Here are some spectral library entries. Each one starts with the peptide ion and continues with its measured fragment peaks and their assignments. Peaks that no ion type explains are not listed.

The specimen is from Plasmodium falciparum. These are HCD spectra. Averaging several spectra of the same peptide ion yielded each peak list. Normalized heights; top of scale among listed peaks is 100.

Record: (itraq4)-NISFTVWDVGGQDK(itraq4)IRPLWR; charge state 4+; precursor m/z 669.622
159.092	100	imm W
175.119	37	y1
259.152	17	b1
302.114	20	int(WD)
372.237	20	b2
441.259	20	b3-H2O
459.269	24	b3
523.643	33	y12+++
556.863	32	y7++
571.336	16	y4
588.326	22	b4-H2O
606.337	23	b4
624.013	15	y14+++
689.375	75	b5-H2O
706.915	22	y10++
707.380	37	b5
726.917	20	y11-NH3++
727.416	24	y11-NH3++ isotope
735.428	98	y11++
784.962	76	y12++
788.445	31	b6-H2O
806.455	18	b6
833.963	18	y13-NH3++
842.476	87	y13++
935.516	48	y14++
936.016	64	y14++ isotope
Certainty: firm

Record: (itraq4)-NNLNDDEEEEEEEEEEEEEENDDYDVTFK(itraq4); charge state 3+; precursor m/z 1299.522
102.055	13	imm E
136.076	31	imm Y
145.109	9	whole tag
230.078	10	int(ND)
231.097	11	int(EE-CO)
241.083	68	int(EE-H2O)
259.094	66	int(EE)
291.216	100	y1
370.126	36	int(EEE-H2O)
388.137	32	int(EEE)
438.285	54	y2
458.286	9	a3
486.281	26	b3
539.332	88	y3
600.324	12	b4
638.400	33	y4
715.353	36	b5
753.431	11	y5
830.377	28	b6
916.489	29	y6
959.414	28	b7
1031.525	9	y7
1088.460	23	b8
1217.505	21	b9
1260.587	22	y9
1346.540	12	b10
Certainty: firm

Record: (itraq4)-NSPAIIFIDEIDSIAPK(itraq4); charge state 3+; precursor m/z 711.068
102.055	3	imm E
145.108	5	whole tag
201.124	4	int(SI)
217.083	3	int(DE-CO)
229.119	7	int(ID)
233.166	9	int(IF-CO)
245.078	13	int(DE)
261.161	7	int(IF)
291.216	35	y1
298.141	6	int(IDS-H2O)
316.151	3	int(IDS)
346.185	5	b2
358.162	8	int(IDE)
376.188	11	int(FID)
388.269	100	y2
441.296	4	y3-H2O
459.306	33	y3
486.281	3	a4
489.272	3	int(IFID)
505.231	4	int(FIDE)
514.276	23	b4
572.391	4	y4
599.365	10	a5
627.360	51	b5
659.424	8	y5
740.445	49	b6
774.451	12	y6
859.521	3	a7
887.515	23	b7
1000.598	5	b8
1115.625	5	b9
1244.670	6	b10
Certainty: firm

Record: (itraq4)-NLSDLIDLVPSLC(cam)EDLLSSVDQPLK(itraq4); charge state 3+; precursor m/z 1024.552
145.109	10	whole tag
185.092	8	int(PS)
201.123	7	int(LS)
229.119	15	int(DL)
244.093	14	int(DQ)
280.166	8	int(PSL-H2O)
291.215	53	y1
298.176	13	int(PSL)
404.301	14	y2
405.107	16	int(C(cam)ED)
458.208	7	int(PSLC(cam))
501.352	75	y3
574.297	42	b4
587.248	8	int(PSLC(cam)E)
611.401	7	y4-H2O
612.385	31	y4-NH3
629.411	11	y4
630.405	7	y4 isotope
687.380	44	b5
702.277	39	int(PSLC(cam)ED)
744.439	24	y5
800.465	28	b6
843.507	12	y6
915.492	100	b7
930.537	13	y7
1017.571	39	y8
1028.576	67	b8
1127.645	45	b9
1130.649	14	y9
Certainty: firm

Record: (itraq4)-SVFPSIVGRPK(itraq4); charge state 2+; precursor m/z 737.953
145.109	23	whole tag
204.146	10	a1
214.130	6	int(GR)
232.141	36	b1
291.215	34	y1
298.176	2	int(PSI)
303.215	12	a2
313.199	5	b2-H2O
331.210	37	b2
388.267	27	y2
450.283	36	a3
478.278	32	b3
499.317	12	y8++
544.369	2	y3
572.851	8	y9++
584.364	4	y4-NH3
601.390	10	y4
610.367	10	int(PSIVGR)
644.351	4	b5-H2O
662.364	2	b5
683.432	4	y5-NH3
700.458	13	y5
729.442	4	precursor-NH3++
757.435	4	b6-H2O
813.542	5	y6
900.574	12	y7
979.615	3	y8-H2O
980.602	8	y8-NH3
997.627	100	y8
1144.696	17	y9
1243.762	8	y10
Certainty: firm